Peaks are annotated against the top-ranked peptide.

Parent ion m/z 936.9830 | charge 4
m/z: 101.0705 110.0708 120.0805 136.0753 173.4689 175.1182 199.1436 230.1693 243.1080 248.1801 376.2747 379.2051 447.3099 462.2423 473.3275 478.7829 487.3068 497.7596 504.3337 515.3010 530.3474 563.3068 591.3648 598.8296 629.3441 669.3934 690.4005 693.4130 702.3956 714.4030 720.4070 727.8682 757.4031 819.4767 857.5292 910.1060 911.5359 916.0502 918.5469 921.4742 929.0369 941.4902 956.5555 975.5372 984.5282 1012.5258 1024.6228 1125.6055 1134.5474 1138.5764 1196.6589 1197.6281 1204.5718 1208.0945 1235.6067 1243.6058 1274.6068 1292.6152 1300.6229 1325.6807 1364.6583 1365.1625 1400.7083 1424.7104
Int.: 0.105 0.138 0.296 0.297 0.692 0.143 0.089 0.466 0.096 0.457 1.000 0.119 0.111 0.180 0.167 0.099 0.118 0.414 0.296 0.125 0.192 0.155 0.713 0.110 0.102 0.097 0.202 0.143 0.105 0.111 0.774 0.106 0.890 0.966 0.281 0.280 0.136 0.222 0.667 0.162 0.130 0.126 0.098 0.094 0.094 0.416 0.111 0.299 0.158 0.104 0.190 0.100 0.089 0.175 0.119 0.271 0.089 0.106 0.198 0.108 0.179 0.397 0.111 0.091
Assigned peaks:
ion	m/z
y1+ +K[TMT6plex]	376.2747
y2+ +Q	504.3337
y3+ +S	591.3648
y4+ +E	720.4070
y5+ +V	819.4767
y6+ +V	918.5469
b3+ +[TMT6plex]-DGI	515.3010
b4+ +N	629.3441
b5+ +Q	757.4031
b7+ +PS	941.4902
b8+ +A	1012.5258
b9+ +L	1125.6055
b11+ +AE	1325.6807
b19++	1134.5474
b20++ +F	1208.0945
b21++ +A	1243.6058
b22++ +N	1300.6229
b23++ +Q	1364.6583
y4-H2O+	702.3956
a3+	487.3068
a8+	984.5282
VV internal	199.1436
NQ internal	243.1080
imm Q	101.0705
imm H	110.0708
imm F	120.0805
imm Y	136.0753
whole tag	230.1693
b23++ isotope	1365.1625
Match: [TMT6plex]-DGINQPSALAEEATYINHNFANQVVVESQK[TMT6plex] - 0.99
Calculated mass: 3743.9161 Da | Mass error: -3.5 ppm | Explained intensity: 62% | Bond coverage: 18 of 29 | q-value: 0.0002 | Species: Chaetomium thermophilum | Neutral mass: 3743.903 Da

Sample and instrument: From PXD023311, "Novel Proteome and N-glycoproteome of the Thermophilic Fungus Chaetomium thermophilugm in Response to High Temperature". The specimen is from Thermochaetoides thermophila. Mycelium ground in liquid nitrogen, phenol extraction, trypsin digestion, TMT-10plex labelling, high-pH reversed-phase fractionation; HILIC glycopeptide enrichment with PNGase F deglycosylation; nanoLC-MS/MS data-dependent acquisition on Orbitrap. The sample: strain: CGMCC 3.17990; material: mycelium; medium: CCM medium; time: 3 days growth; temperature: 30, 50 and 55 °C mixed in one TMT set; fraction: 15. The proteins were cleaved with trypsin. Instrument and fragmentation method: Q Exactive Plus, HCD.